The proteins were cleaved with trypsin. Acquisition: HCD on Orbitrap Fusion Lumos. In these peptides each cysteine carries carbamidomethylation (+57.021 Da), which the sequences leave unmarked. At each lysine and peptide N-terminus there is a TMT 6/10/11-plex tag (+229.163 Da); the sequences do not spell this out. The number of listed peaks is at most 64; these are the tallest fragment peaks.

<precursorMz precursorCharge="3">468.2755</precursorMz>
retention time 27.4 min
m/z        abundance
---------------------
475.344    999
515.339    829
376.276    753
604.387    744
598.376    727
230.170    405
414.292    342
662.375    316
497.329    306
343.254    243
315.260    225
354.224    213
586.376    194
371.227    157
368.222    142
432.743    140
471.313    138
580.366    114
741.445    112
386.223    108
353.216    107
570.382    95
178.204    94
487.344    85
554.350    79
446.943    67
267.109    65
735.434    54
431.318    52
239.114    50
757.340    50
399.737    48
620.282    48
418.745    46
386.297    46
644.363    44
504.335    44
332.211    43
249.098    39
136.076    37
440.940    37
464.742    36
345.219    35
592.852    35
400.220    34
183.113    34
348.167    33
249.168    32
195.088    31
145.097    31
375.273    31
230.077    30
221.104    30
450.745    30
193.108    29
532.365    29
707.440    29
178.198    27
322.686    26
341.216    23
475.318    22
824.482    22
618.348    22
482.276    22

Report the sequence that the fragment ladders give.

From precursor m/z 468.2755 and charge 3+, the neutral mass comes to 1401.805 Da.

y series, reading in from the C-terminus, initial value water plus a proton (19.018):
y1 376.276: +357.258 = K(+229.16)
y2 475.344: +99.068 = V
y3 604.387: +129.043 = E
y4 741.445: +137.058 = H
From the last y ion up to MH+: 661.37 = a stretch that the mass alone does not identify

The b series is read from the N-terminus and starts from a proton (1.007):
b1 343.254: +342.247 = L/I with the terminal +229.16
b2 414.292: +71.038 = A
b3 515.339: +101.047 = T
b4 662.375: +147.036 = M(+15.99)

The spectrum is assigned to IATM[Oxidation]HEVK, calculated mass 1401.806 Da. Note that the steps do not separate L from I.

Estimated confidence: confident
Fragment ions: 376.28 y1, 475.34 y2, 604.39 y3, 741.45 y4, 371.23 y4++, 343.25 b1, 414.29 b2, 515.34 b3, 662.38 b4, 400.22 b5++, 464.74 b6++, 586.38 y3-H2O, 824.48 y5-CH4SO, 497.33 b3-H2O, 598.38 b4-CH4SO, 644.36 b4-H2O, 735.43 b5-CH4SO, 315.26 a1, 386.30 a2, 487.34 a3, 446.94 prec-CH4SO+++, 239.11 internal-HE-CO, 249.10 internal-HE-H2O, 267.11 internal-HE, 230.17 tag ion